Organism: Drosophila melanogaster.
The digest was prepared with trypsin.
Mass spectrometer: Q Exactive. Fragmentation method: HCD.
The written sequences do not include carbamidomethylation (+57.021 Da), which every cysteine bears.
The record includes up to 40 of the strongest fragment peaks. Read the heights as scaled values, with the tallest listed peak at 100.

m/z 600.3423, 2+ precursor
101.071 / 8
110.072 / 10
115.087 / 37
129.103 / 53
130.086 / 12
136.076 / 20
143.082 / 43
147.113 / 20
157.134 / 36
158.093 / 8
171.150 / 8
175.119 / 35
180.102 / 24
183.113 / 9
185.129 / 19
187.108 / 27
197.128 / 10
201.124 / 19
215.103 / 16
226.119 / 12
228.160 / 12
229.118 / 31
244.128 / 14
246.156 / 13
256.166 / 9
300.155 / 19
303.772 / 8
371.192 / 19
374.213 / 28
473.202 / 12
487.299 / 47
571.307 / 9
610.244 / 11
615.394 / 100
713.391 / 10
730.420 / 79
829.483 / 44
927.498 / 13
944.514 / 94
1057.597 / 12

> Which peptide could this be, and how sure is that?
AAIDVDKIQAR - very high

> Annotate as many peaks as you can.
101.071 immonium Q; 115.087 a2; 143.082 b2; 157.134 internal AI-CO; 158.093 y1-NH3; 175.119 y1; 185.129 internal AI; 187.108 internal DV-CO; 201.124 internal ID-CO; 215.103 internal DV; 229.118 internal ID; 244.128 internal DK; 246.156 y2; 256.166 b3; 300.155 internal AID; 371.192 b4; 374.213 y3; 487.299 y4; 615.394 y5; 730.420 y6; 829.483 y7; 927.498 y8-NH3; 944.514 y8; 1057.597 y9

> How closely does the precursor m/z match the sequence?
Calc. m/z 600.3408, error +2.5 ppm.